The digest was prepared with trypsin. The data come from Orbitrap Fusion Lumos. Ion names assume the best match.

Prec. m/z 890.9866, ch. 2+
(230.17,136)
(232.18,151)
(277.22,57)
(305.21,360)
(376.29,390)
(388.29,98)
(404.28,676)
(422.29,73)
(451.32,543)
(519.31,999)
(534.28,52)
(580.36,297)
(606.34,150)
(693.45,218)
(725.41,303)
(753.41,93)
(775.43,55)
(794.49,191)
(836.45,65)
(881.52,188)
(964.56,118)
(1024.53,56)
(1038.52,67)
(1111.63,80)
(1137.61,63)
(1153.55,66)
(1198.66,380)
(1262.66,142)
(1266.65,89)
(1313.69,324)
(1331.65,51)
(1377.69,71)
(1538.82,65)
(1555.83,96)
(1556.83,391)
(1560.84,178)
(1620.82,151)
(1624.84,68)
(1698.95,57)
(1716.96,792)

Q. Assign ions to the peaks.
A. 305.21: intact tag, 376.29: a1, 404.28: b1, 451.32: y1, 519.31: b2, 580.36: y2, 606.34: b3, 693.45: y3, 725.41: a4, 753.41: b4, 794.49: y4, 836.45: b5-CH4SO, 881.52: y5, 964.56: y6-CH4SO, 1024.53: b7-CH4SO, 1111.63: y7-CH4SO, 1137.61: b8-CH4SO, 1198.66: y8-CH4SO, 1262.66: y8, 1266.65: b9-CH4SO, 1313.69: y9-CH4SO, 1377.69: y9

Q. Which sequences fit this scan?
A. [TMTpro]-VN[Deamidated]SFM[Oxidation]STLEK[TMTpro] (almost certain)